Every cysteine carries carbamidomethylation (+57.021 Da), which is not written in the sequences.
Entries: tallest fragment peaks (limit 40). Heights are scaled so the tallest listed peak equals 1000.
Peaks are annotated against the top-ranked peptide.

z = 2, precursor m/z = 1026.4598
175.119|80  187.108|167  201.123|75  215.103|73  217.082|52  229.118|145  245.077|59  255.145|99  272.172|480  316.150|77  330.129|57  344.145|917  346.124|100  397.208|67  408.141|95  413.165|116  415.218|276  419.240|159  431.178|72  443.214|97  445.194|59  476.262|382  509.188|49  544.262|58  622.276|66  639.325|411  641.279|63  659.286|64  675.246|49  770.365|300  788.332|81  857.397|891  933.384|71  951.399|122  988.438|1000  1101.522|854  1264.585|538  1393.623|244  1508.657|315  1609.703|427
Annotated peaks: 175.12 [y1 +R] | 272.17 [y2 +P] | 419.24 [y3 +F] | 476.26 [y4 +G] | 639.33 [y5 +Y] | 770.37 [y6 +M] | 857.40 [y7 +S] | 988.44 [y8 +M] | 1101.52 [y9 +L] | 1264.59 [y10 +Y] | 1393.62 [y11 +E] | 1508.66 [y12 +D] | 1609.70 [y13 +T] | 229.12 [b2 +LD] | 344.15 [b3 +D] | 443.21 [b4 +V] | 544.26 [b5 +T] | 659.29 [b6 +D] | 788.33 [b7 +E] | 951.40 [b8 +Y] | 255.15 [y2-NH3] | 641.28 [b6-H2O] | 933.38 [b8-H2O] | 201.12 [a2] | 316.15 [a3] | 415.22 [a4] | 187.11 [internal-DV-CO] | 215.10 [internal-DV] | 217.08 [internal-TD] | 245.08 [internal-DE] | 330.13 [internal-DDV] | 346.12 [internal-TDE] | 408.14 [internal-DEY] | 431.18 [internal-DDVT] | 445.19 [internal-VTDE] | 509.19 [internal-TDEY]
Best candidate: LDDVTDEYLMSMYGFPR, probability 99%
Formula: C91H134N20O30S2
Mass error: +1.7 ppm
Explained intensity: 97%
From protein: Putative nuclease HARBI1 (HARBI1, Q96MB7)
Location: 27-43
Taxon: Homo sapiens
Observed mass: 2050.905 Da
Residues the ladder does not order: L1-D2

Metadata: The sample analysed here came from Homo sapiens. Digestion was done with trypsin. Note that fragmentation was by HCD.